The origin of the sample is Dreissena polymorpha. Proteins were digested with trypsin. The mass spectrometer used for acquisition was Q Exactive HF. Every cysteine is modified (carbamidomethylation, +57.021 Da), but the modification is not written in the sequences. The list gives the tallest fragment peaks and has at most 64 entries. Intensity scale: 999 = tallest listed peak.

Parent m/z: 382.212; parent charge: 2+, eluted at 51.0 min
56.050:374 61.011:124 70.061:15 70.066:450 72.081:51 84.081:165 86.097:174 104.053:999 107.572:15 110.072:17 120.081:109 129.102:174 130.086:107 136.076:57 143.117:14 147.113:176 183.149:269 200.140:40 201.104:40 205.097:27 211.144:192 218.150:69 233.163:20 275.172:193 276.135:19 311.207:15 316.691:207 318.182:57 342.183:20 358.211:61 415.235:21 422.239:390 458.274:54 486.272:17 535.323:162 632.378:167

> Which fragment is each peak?
y1 (147.113) | y2 (218.150) | y3 (275.172) | y4 (422.239) | y5 (535.323) | y6 (632.378) | y6^2 (316.691) | b3 (342.183) | y1-H2O (129.102) | y1-NH3 (130.086) | y2-H2O (200.140) | a2 (201.104) | internal PL-CO (183.149) | internal FG (205.097) | internal PL (211.144) | internal FGA (276.135) | internal LFG (318.182) | internal PLF (358.211) | internal PLFG (415.235) | internal PLFGA (486.272) | imm. P (70.066) | imm. K-NH3 (84.081) | imm. L/I (86.097) | imm. M (104.053) | imm. F (120.081)

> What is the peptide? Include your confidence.
MPLFGAK
Confidence in the match: 0.99
Other contenders: none in contention

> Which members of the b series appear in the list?
b3.